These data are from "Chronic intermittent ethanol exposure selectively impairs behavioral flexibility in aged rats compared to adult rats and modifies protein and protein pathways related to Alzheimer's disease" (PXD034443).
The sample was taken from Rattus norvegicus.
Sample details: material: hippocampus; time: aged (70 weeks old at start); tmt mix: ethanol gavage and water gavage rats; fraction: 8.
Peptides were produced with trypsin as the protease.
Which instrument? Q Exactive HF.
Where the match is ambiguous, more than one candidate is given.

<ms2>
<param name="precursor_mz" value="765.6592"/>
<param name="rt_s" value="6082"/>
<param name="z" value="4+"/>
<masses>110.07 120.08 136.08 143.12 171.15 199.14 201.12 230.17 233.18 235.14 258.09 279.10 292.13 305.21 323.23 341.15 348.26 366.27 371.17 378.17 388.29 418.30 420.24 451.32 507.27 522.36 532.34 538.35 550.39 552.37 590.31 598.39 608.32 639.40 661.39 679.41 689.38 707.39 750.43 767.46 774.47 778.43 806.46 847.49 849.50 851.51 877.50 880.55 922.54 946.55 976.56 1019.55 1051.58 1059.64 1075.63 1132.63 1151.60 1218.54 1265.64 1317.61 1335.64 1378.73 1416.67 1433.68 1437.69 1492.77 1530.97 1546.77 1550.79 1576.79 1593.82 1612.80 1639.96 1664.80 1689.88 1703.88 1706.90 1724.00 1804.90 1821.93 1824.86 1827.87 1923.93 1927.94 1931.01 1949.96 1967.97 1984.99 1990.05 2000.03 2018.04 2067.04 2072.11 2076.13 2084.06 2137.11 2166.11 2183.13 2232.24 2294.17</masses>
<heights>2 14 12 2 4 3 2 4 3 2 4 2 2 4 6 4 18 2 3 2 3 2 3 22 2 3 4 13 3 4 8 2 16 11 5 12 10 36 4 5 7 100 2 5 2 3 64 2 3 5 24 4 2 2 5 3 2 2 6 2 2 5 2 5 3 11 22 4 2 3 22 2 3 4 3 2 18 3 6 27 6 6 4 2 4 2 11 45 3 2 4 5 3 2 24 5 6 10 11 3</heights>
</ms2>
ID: unidentified